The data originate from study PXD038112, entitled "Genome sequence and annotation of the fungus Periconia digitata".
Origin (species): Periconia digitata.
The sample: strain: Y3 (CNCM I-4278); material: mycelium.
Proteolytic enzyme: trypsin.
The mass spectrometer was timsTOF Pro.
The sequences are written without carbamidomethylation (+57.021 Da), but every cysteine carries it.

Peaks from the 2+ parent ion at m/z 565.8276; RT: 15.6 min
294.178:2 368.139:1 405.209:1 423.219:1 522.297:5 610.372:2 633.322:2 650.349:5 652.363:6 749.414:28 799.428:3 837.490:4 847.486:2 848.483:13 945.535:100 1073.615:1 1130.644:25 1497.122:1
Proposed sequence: GKPVVQVEFK [secure, 99%]
Mods: none
Error: -7.9 ppm
Explained intensity: 95%
Bonds covered: 8 of 9
From protein: Heat shock protein 70 (PDIGIT_LOCUS3499, A0A9W4XRU6)
Position in protein: 97-106
Protein's organism: Periconia digitata
Neutral mass: 1129.641 Da
Peptide ends: one end was not made by the enzyme
Order taken from the database: F9-K10
Annotated peaks: y8+ at 945.535; y6+ at 749.414; prec+ at 1130.644; y7+ at 848.483; internal PVVQVE at 652.363; y4+ at 522.297; y5+ at 650.349; b8+ at 837.490; y2+ at 294.178; y5-NH3+ at 633.322; y3-H2O+ at 405.209; y3+ at 423.219; y9+ at 1073.615